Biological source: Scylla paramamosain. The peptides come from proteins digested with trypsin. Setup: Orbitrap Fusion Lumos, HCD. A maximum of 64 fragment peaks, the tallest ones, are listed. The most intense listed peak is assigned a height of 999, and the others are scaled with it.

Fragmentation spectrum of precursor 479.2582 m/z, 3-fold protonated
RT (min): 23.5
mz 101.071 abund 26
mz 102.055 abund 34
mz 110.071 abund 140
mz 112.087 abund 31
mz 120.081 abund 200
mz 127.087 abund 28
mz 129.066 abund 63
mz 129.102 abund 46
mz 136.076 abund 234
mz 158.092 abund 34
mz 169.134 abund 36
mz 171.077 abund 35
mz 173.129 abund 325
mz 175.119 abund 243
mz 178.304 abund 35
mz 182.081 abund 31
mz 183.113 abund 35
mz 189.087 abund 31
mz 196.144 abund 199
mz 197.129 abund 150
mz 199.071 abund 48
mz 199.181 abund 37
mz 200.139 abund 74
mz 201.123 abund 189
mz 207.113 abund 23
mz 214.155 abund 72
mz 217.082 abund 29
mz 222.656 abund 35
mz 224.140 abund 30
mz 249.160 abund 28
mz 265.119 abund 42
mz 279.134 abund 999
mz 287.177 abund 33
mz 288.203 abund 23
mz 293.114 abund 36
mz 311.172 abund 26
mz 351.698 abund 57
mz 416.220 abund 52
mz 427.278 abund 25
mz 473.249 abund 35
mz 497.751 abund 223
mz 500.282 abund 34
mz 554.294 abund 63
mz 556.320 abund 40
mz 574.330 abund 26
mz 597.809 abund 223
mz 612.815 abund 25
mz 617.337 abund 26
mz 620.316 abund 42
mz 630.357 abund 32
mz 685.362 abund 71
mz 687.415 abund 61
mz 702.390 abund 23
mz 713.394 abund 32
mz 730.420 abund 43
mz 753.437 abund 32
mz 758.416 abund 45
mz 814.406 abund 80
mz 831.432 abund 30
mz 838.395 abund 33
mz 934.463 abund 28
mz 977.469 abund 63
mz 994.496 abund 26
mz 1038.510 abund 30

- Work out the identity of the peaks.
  [(101.071, "a1"), (102.055, "imm(E)"), (112.087, "imm(R-17)"), (136.076, "imm(Y)"), (158.092, "y1-17"), (175.119, "y1"), (214.155, "a2"), (222.656, "y3^2"), (224.140, "b2-18"), (287.177, "y4^2"), (311.172, "b3-18"), (351.698, "y5^2"), (416.220, "y6^2"), (427.278, "y3-17"), (473.249, "precursor-18^3"), (497.751, "y7^2"), (554.294, "y8^2"), (556.320, "y4-17"), (597.809, "y9^2"), (685.362, "y5-17"), (702.390, "y5"), (814.406, "y6-17"), (831.432, "y6"), (977.469, "y7-17"), (994.496, "y7")]

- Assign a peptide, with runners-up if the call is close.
  QISLYEEEIRR
Estimated probability: 99%
Close rivals: none close

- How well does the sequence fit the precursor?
  Compared with the calculated m/z (479.2562), the error amounts to +4.2 ppm.

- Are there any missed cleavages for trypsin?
  Number missed: 1, directly after R10.

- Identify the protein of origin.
  Laminin subunit gamma-1 (O3P69_006102, A0AAW0U5X4), residues 1617 to 1627.